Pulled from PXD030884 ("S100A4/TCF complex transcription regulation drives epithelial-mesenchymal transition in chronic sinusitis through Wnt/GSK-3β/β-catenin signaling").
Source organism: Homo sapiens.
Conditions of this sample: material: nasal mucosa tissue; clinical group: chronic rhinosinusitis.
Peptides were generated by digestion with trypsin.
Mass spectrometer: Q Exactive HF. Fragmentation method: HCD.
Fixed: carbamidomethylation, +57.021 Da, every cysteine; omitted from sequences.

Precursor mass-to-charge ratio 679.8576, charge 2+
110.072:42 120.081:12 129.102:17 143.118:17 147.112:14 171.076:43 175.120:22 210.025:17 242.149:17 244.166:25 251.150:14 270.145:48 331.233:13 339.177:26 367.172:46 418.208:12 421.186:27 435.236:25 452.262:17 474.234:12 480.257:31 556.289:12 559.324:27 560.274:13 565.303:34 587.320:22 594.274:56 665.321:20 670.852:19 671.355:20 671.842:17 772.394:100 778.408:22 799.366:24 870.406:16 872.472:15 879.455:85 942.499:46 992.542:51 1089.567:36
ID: ASAHLTLTEPYR
Confidence: firm
Molecular formula: C60H95N17O19 | Monoisotopic mass: 1357.6990 Da | Error: +1.2 ppm | Intensity explained: 42% | Bond coverage: 7 of 11 | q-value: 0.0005 | Source protein: Adipocyte enhancer-binding protein 1 (AEBP1, Q8IUX7) | Location: 820-831 | Peptide ends: one end was not made by the enzyme | Residues the ladder does not order: A1-A3, T8-E9, P10-Y11
Peaks accounted for:
y7	879.46
y8	992.54
b4	367.17
immonium H	110.07
y9^2	565.30
b5	480.26
a4	339.18
y3	435.24
y1	175.12
y6	778.41
y5	665.32
p-H2O^2+i	671.36
p-H2O^2	670.85
a5	452.26
y3-NH3	418.21